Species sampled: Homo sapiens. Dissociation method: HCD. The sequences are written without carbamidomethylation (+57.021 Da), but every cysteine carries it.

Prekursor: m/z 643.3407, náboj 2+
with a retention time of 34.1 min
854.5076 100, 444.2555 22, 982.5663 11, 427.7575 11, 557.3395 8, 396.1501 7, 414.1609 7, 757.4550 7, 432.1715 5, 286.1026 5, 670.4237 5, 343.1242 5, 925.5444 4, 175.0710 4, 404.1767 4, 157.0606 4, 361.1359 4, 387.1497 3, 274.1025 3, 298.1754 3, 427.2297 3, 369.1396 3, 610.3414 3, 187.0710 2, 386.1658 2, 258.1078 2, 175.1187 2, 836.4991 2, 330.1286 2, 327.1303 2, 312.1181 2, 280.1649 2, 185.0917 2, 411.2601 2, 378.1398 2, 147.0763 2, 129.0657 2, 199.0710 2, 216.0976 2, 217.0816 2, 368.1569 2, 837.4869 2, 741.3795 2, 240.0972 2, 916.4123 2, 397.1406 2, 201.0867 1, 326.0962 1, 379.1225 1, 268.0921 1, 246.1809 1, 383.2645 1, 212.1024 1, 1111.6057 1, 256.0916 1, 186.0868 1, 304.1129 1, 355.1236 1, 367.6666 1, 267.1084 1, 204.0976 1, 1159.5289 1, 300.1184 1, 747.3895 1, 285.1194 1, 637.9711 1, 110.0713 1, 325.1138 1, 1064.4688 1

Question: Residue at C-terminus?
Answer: R (arginine).

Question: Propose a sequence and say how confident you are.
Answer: SSEGAPSLLPATR, probability 0.99

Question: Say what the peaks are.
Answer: y8 = 854.5076; y4 = 444.2555; y10 = 982.5663; y8 2+ = 427.7575; y5 = 557.3395; b5-H2O = 414.1609; y7 = 757.4550; b5 = 432.1715; b3-H2O = 286.1026; y6 = 670.4237; b4-H2O = 343.1242; y9 = 925.5444; b2 = 175.0710; a5 = 404.1767; b2-H2O = 157.0606; b4 = 361.1359; internal-SEG = 274.1025; internal-PSL = 298.1754; y4-NH3 = 427.2297; internal-EG = 187.0710; internal-EGA = 258.1078; y1 = 175.1187; y8-H2O = 836.4991; internal-PSL-H2O = 280.1649; internal-PS = 185.0917; internal-PSLL = 411.2601; a2 = 147.0763; internal-GA = 129.0657; internal-SE-H2O = 199.0710; internal-SE = 217.0816; y8-NH3 = 837.4869; internal-EGA-H2O = 240.0972; y11 = 1111.6057; internal-SEG-H2O = 256.0916; b3 = 304.1129

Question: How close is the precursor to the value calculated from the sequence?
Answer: Since the calculated m/z is 643.3410, the error works out to -0.4 ppm.

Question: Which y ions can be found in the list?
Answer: y1, y4, y5, y6, y7, y8, y9, y10 and y11.